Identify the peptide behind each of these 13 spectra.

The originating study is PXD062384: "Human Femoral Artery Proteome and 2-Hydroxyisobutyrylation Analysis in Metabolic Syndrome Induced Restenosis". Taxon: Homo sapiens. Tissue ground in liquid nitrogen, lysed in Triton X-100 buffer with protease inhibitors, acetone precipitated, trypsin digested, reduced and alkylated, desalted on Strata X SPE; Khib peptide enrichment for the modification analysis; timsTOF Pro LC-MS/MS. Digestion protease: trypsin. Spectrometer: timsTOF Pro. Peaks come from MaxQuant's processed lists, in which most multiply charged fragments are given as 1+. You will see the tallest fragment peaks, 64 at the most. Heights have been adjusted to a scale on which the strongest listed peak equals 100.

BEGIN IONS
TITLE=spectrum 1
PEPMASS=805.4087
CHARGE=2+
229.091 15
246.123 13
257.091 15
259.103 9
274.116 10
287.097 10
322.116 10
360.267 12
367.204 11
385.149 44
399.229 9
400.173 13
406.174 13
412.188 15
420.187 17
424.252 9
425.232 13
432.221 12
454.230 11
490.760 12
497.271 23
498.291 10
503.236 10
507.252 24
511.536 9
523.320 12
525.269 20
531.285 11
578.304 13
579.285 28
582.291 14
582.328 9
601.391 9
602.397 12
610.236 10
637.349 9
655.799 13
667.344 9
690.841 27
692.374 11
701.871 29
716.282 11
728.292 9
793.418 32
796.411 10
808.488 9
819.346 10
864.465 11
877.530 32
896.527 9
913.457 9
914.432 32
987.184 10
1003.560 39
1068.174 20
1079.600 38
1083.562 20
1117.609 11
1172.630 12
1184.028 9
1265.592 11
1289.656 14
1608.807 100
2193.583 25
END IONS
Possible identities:
1. WSEQSDYLELLVK	good
PTMs: none
Chemical formula: C74H112N16O24
Precursor error: -0.4 ppm
Backbone bonds with an ion: 4 of 12
Protein: Leukocyte-associated immunoglobulin-like receptor 1 (LAIR1, Q6GTX8)
Neutral mass: 1608.803 Da
Order not fixed by the main ion series: W1-S2, E3-Q4, S5-D6, Y7-L8, E9-K13
Interpreted peaks: b(3)-H2O (385.149) | y(9) (1079.600) | y(7) (877.530) | a(2) (246.123) | b(2) (274.116) | precursor-H2O^2 (796.411) | y(5) (601.391)

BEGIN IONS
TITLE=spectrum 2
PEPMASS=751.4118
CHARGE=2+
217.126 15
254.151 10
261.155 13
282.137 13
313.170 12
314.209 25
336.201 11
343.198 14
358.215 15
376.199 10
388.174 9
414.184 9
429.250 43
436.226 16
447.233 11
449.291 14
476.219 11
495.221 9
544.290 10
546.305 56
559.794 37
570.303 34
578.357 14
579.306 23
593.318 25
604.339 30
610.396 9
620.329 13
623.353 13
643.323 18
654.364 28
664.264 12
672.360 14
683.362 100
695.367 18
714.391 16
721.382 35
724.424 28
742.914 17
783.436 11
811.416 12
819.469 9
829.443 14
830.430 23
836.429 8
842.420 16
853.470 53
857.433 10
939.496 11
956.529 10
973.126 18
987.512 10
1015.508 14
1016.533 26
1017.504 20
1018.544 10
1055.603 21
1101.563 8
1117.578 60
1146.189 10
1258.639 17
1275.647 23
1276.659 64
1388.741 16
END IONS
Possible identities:
1. LLSATYAVHVWNK	firm
PTMs: none
Chemical formula: C71H108N18O18
Precursor error: +0.1 ppm
Backbone bonds with an ion: 10 of 12
Protein: Lactosylceramide 4-alpha-galactosyltransferase (A4GALT, Q9NPC4)
Neutral mass: 1500.809 Da
Order not fixed by the main ion series: A7-V8, N12-K13
Interpreted peaks: y(5) (683.362) | y(9) (1117.578) | y(4) (546.305) | y(7) (853.470) | y(8) (1016.533) | b(3) (314.209) | y(11) (1275.647) | b(10) (1055.603) | y(11)-NH3 (1258.639) | y(12) (1388.741) | y(2) (261.155) | y(3) (447.233) | b(9) (956.529) | b(8) (819.469) | y(7)-NH3 (836.429)

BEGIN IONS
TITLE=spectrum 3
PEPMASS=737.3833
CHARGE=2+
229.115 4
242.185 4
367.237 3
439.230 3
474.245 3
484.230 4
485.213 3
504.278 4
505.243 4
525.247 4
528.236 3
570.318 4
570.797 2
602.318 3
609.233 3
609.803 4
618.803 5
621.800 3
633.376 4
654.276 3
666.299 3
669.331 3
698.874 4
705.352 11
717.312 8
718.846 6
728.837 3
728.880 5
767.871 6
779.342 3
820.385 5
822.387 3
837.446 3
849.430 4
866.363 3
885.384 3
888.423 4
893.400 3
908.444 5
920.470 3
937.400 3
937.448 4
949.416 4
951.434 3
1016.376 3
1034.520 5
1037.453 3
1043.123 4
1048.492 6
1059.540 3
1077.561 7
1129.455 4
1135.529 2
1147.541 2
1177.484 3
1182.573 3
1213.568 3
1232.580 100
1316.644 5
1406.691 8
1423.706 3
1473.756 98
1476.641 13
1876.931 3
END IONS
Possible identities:
1. KIPSVEDSLGEGSR	firm
PTMs: none
Chemical formula: C61H104N18O24
Precursor error: +3.4 ppm
Backbone bonds with an ion: 7 of 13
Protein: 182 kDa tankyrase-1-binding protein (TNKS1BP1, Q9C0C2)
Neutral mass: 1472.752 Da
Order not fixed by the main ion series: K1-I2, S8-L9, G10-R14
Interpreted peaks: y(12) (1232.580) | precursor (1473.756) | y(7) (705.352) | y(10) (1048.492) | y(8) (820.385) | precursor-NH3^2 (728.880) | y(9) (949.416) | y(5) (505.243) | b(2) (242.185) | y(11) (1135.529)

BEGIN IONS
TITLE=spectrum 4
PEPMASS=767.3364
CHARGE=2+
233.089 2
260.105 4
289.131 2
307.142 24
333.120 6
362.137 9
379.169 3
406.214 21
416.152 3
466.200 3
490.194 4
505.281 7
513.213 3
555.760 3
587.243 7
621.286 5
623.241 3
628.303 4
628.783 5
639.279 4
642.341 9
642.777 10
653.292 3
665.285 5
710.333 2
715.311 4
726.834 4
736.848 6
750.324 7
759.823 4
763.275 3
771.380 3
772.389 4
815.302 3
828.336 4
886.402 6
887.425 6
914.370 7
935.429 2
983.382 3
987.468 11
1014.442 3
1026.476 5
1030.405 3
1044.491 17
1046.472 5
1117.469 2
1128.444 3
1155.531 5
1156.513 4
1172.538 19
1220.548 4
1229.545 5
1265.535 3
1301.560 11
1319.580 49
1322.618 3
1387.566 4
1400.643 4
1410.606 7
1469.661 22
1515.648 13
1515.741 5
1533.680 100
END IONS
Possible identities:
1. DVM(+15.99)QGTDEHVVC(+57.02)K	firm
PTMs: oxidation on M3 and carbamidomethylation on C12
Chemical formula: C61H100N18O24S2
Precursor error: -1.1 ppm
Backbone bonds with an ion: 11 of 12
Protein: Immunoglobulin heavy constant mu (IGHM, P01871)
Neutral mass: 1532.658 Da
Order not fixed by the main ion series: D1-V2
Interpreted peaks: precursor (1533.680) | y(11) (1319.580) | y(2) (307.142) | y(3) (406.214) | y(10) (1172.538) | y(9) (1044.491) | y(8) (987.468) | y(11)-H2O (1301.560) | b(3) (362.137) | y(5) (642.341) | y(4) (505.281) | y(7) (886.402) | internal M(+15.99)QG (333.120) | y(9)-H2O (1026.476) | y(10)-NH3 (1155.531) | b(8)-CH4SO (828.336) | b(4) (490.194) | b(12) (1387.566) | internal VC(+57.02) (260.105) | y(12)-H2O (1400.643) | y(6) (771.380) | b(10) (1128.444) | y(2)-H2O (289.131)

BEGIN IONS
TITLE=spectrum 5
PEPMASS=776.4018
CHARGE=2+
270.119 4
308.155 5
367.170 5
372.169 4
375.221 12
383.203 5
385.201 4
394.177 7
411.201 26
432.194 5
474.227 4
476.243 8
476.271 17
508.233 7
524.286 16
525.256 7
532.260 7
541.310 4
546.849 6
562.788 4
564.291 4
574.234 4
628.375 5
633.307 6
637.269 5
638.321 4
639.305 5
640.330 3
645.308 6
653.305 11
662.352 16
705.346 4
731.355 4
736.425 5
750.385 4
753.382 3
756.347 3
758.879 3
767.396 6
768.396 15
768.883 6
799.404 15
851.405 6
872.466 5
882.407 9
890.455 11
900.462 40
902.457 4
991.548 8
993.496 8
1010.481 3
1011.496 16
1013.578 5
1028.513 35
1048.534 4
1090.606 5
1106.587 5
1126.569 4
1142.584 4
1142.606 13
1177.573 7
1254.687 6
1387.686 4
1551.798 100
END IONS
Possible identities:
1. (-17.03)-QWLLQTHWTLDK	firm
PTMs: cyclisation to pyroglutamate on the N-terminus
Chemical formula: C74H106N18O19
Precursor error: +0.6 ppm
Backbone bonds with an ion: 8 of 11
Protein: Fermitin family homolog 3 (FERMT3, Q86UX7)
Neutral mass: 1550.789 Da
Order not fixed by the main ion series: Q1-W2, L10-K12
Interpreted peaks: precursor (1551.798) | y(7) (900.462) | y(8) (1028.513) | b(3) (411.201) | y(4) (476.271) | y(5) (662.352) | y(8)-NH3 (1011.496) | b(4) (524.286) | y(6) (799.404) | y(3) (375.221) | b(7) (890.455) | b(3)-NH3 (394.177) | b(9) (1177.573) | precursor-H2O^2 (767.396) | y(10) (1254.687) | a(3) (383.203) | internal QTH (367.170) | y(9)-NH3^2 (562.788) | a(2) (270.119) | internal WLLQ (541.310) | b(11)-H2O (1387.686) | b(6) (753.382)

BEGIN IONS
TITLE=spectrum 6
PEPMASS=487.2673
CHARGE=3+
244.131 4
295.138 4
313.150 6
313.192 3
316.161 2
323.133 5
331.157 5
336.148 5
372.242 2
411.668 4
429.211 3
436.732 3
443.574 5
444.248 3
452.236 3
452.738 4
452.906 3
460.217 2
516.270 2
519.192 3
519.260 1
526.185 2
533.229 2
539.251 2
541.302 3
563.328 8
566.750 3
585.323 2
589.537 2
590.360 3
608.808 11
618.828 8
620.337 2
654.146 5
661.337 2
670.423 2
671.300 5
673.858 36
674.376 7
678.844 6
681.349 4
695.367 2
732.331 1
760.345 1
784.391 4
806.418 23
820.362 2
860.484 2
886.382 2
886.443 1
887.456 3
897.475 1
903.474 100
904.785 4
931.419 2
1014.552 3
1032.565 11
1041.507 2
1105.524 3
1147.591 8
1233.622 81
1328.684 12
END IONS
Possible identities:
1. LLSDKPQDFQIR	good
PTMs: none
Chemical formula: C65H106N18O20
Precursor error: -2.1 ppm
Backbone bonds with an ion: 5 of 11
Protein: Dysferlin (DYSF, O75923)
Neutral mass: 1458.780 Da
Order not fixed by the main ion series: S3-K5, Q7-D8, F9-R12
Interpreted peaks: y(7) (903.474) | y(10) (1233.622) | y(11)^2 (673.858) | y(6) (806.418) | y(11)-H2O (1328.684) | y(10)-NH3^2 (608.808) | y(4) (563.328) | internal DK (244.131) | internal LSDK (444.248) | y(8)-NH3 (1014.552) | y(7)^2 (452.236) | y(5)-NH3 (661.337) | b(8) (897.475) | y(7)-NH3 (886.443)

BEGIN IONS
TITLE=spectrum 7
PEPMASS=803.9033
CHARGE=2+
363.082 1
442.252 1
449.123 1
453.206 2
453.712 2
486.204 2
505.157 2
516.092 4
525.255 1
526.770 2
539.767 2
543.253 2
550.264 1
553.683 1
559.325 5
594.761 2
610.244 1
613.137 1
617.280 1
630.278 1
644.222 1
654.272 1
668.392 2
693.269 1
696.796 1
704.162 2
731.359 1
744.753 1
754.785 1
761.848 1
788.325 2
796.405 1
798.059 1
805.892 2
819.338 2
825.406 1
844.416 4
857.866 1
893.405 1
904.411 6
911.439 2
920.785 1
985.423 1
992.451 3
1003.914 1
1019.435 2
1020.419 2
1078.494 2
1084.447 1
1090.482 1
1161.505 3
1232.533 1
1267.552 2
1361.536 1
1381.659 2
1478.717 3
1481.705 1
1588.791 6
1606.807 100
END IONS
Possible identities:
1. KPGYIHSGATTSTMR	good
PTMs: none
Chemical formula: C68H111N21O22S
Precursor error: -0.8 ppm
Backbone bonds with an ion: 4 of 14
Protein: Dystrobrevin alpha (DTNA, Q9Y4J8)
Neutral mass: 1605.792 Da
Order not fixed by the main ion series: G3-I5, S7-R15
Interpreted peaks: precursor (1606.807) | b(5) (559.325) | y(14) (1478.717) | y(13) (1381.659) | y(9) (911.439) | y(9)-H2O (893.405)

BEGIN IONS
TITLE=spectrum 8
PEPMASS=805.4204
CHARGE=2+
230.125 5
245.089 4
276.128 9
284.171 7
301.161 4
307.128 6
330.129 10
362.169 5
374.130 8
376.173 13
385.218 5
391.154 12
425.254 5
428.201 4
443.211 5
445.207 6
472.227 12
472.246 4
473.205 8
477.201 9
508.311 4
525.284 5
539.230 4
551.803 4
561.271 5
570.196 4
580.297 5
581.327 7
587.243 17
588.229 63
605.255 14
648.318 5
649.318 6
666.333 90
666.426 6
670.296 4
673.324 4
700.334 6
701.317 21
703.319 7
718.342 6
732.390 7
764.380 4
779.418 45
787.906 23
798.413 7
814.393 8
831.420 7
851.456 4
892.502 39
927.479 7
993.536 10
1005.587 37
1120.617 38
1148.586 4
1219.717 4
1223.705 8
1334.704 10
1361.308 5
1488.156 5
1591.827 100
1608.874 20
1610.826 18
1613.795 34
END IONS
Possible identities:
1. QFDVDILISGHTHK	firm
PTMs: none
Chemical formula: C72H112N20O22
Precursor error: +0.2 ppm
Backbone bonds with an ion: 9 of 13
Protein: Vacuolar protein sorting-associated protein 29 (VPS29, Q9UBQ0)
Neutral mass: 1608.826 Da
Order not fixed by the main ion series: Q1-F2, S9-H11, H13-K14
Interpreted peaks: y(6) (666.333) | b(5)-NH3 (588.229) | y(7) (779.418) | y(8) (892.502) | y(10) (1120.617) | y(9) (1005.587) | b(6)-NH3 (701.317) | b(5)-H2O (587.243) | b(5) (605.255) | internal HTH (376.173) | b(3) (391.154) | b(4)-H2O (472.227) | internal DVD (330.129) | y(12) (1334.704) | internal FDVD (477.201) | b(4)-NH3 (473.205) | b(7)-NH3 (814.393) | b(3)-NH3 (374.130) | y(13)-H2O^2 (732.390) | b(7) (831.420) | y(2) (284.171) | b(8)-NH3 (927.479) | b(6) (718.342) | b(6)-H2O (700.334) | y(3) (385.218) | internal FDV (362.169) | internal DVDI (443.211) | y(6)-H2O (648.318) | y(10)-H2O^2 (551.803)

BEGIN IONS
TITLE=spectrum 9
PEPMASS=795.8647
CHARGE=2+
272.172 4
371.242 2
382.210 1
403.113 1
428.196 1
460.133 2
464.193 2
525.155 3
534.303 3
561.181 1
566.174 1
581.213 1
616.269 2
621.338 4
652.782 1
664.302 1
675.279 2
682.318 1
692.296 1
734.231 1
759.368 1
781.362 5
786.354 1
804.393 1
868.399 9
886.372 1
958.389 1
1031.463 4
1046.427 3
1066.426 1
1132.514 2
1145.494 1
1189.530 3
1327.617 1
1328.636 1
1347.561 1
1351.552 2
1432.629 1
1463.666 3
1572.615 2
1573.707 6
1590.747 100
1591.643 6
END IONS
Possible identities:
1. KIGPEC(+57.02)VDIDEC(+57.02)R	good
PTMs: carbamidomethylation on C6 and carbamidomethylation on C12
Chemical formula: C64H107N19O24S2
Precursor error: -1.8 ppm
Backbone bonds with an ion: 4 of 12
Protein: EGF-containing fibulin-like extracellular matrix protein 2 (EFEMP2, O95967)
Neutral mass: 1589.715 Da
Order not fixed by the main ion series: K1-I2, G3-E5, C6-D8, I9-D10, E11-R13
Interpreted peaks: y(11)^2 (675.279) | y(3) (464.193) | y(5) (692.296) | y(8) (1066.426)

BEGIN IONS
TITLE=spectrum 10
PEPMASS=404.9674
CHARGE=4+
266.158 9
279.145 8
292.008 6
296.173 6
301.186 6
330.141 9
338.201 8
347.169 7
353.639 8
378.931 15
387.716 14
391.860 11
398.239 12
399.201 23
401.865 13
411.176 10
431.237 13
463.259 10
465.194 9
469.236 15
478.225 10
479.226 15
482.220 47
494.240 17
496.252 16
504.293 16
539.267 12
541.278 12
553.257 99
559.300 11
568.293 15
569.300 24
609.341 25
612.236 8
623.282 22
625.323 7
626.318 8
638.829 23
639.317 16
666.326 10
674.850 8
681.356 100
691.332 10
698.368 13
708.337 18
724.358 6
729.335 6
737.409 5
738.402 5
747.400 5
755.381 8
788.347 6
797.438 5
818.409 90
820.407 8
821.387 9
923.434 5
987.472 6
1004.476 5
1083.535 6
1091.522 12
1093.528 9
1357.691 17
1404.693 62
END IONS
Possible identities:
1. VIGAGKSWHKAC(+57.02)FR	firm
PTMs: carbamidomethylation on C12
Chemical formula: C73H113N23O17S
Precursor error: -0.0 ppm
Backbone bonds with an ion: 9 of 13
Protein: Cysteine and glycine-rich protein 1 (CSRP1, P21291)
Neutral mass: 1615.840 Da
Order not fixed by the main ion series: V1-I2, G3-A4, C12-R14
Interpreted peaks: y(5) (681.356) | y(4) (553.257) | y(6) (818.409) | y(12) (1404.693) | y(3) (482.220) | y(10)^2 (638.829) | y(7)-NH3^2 (494.240) | y(8) (1091.522) | b(5) (398.239) | internal SWH (411.176) | y(3)-NH3 (465.194) | y(7)-NH3 (987.472) | y(7) (1004.476)

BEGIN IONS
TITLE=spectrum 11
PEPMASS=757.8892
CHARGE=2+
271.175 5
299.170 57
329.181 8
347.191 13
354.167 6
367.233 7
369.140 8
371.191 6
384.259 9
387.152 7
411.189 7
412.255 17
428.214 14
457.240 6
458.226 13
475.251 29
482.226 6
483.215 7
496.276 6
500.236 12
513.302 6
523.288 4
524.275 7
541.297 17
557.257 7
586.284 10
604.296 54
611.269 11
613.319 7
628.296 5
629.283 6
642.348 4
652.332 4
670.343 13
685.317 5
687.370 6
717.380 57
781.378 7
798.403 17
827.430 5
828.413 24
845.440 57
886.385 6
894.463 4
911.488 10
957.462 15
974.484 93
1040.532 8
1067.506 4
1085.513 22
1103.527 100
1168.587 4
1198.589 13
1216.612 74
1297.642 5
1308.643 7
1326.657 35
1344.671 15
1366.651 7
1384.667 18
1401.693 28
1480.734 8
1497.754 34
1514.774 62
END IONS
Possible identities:
1. IGQLEEQLEQEAK	firm
PTMs: none
Chemical formula: C64H107N17O25
Precursor error: +1.0 ppm
Backbone bonds with an ion: 11 of 12
Protein: Myosin-10 (MYH10, P35580)
Neutral mass: 1513.764 Da
Order not fixed by the main ion series: A12-K13
Interpreted peaks: y(9) (1103.527) | y(8) (974.484) | y(10) (1216.612) | precursor (1514.774) | b(3) (299.170) | y(6) (717.380) | y(7) (845.440) | y(5) (604.296) | y(11)-H2O (1326.657) | y(4) (475.251) | y(12) (1401.693) | y(7)-NH3 (828.413) | y(9)-H2O (1085.513) | y(12)-NH3 (1384.667) | b(7) (798.403) | b(5) (541.297) | b(4) (412.255) | y(8)-NH3 (957.462) | y(11) (1344.671) | internal GQLE (428.214) | b(6) (670.343) | y(4)-NH3 (458.226) | y(3) (347.191) | internal QLEE (500.236) | b(8) (911.488) | y(5)-H2O (586.284) | b(9) (1040.532) | y(3)-H2O (329.181) | internal EEQ-H2O (369.140) | b(7)-NH3 (781.378) | internal EEQ (387.152) | b(5)-NH3 (524.275) | y(4)-H2O (457.240) | a(5) (513.302) | y(7)-H2O (827.430) | a(3) (271.175) | b(11) (1297.642) | b(8)-NH3 (894.463) | b(10) (1168.587) | a(6) (642.348) | b(6)-H2O (652.332) | b(5)-H2O (523.288)

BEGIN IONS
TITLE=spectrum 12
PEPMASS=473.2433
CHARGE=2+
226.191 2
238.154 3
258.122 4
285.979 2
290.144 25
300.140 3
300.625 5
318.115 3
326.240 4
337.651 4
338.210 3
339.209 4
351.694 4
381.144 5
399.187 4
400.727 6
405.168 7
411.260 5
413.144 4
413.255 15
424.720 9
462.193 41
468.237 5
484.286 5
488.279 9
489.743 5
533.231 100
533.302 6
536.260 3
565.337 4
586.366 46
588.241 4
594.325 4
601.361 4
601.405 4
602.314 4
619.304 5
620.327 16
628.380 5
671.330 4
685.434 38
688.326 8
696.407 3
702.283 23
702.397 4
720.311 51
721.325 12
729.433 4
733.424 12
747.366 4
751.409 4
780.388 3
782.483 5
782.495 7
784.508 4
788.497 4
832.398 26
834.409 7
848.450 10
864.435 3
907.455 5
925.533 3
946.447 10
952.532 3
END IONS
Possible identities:
1. LLWAGDDR	firm
PTMs: none
Chemical formula: C42H64N12O13
Precursor error: +0.5 ppm
Backbone bonds with an ion: 5 of 7
Protein: WD repeat-containing protein 13 (WDR13, Q9H1Z4)
Neutral mass: 944.472 Da
Order not fixed by the main ion series: L2-W3, D7-R8
Interpreted peaks: y(5) (533.231) | y(4) (462.193) | y(7) (832.398) | y(2) (290.144) | y(6)-NH3 (702.283) | b(3) (413.255) | y(3) (405.168) | b(4) (484.286)

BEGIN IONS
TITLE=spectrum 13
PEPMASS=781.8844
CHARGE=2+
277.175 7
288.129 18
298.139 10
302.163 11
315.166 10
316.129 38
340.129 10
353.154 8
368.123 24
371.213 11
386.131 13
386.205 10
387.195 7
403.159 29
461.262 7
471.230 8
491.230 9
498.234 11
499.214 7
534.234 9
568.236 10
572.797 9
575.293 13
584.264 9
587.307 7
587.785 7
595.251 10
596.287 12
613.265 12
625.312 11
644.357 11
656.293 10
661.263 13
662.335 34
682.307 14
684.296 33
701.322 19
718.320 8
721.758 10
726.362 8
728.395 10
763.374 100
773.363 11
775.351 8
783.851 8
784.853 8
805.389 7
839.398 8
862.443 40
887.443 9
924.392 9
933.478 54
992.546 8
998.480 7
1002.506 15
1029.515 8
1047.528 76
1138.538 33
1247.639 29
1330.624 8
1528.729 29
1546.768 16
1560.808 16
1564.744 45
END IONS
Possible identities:
1. WESLNAVTSNWQK	firm
PTMs: none
Chemical formula: C70H103N19O22
Precursor error: +1.1 ppm
Backbone bonds with an ion: 7 of 12
Protein: Utrophin (UTRN, P46939)
Neutral mass: 1561.754 Da
Order not fixed by the main ion series: W1-E2, T8-S9, N10-K13
Interpreted peaks: y(6) (763.374) | y(9) (1047.528) | y(8) (933.478) | y(7) (862.443) | b(2) (316.129) | b(6)-NH3 (684.296) | b(3) (403.159) | y(11) (1247.639) | b(6) (701.322) | y(4) (575.293) | b(5)-NH3 (613.265) | b(4)-H2O (498.234) | precursor-NH3^2 (773.363) | internal SLN (315.166) | internal SLNA (386.205) | y(9)-H2O (1029.515)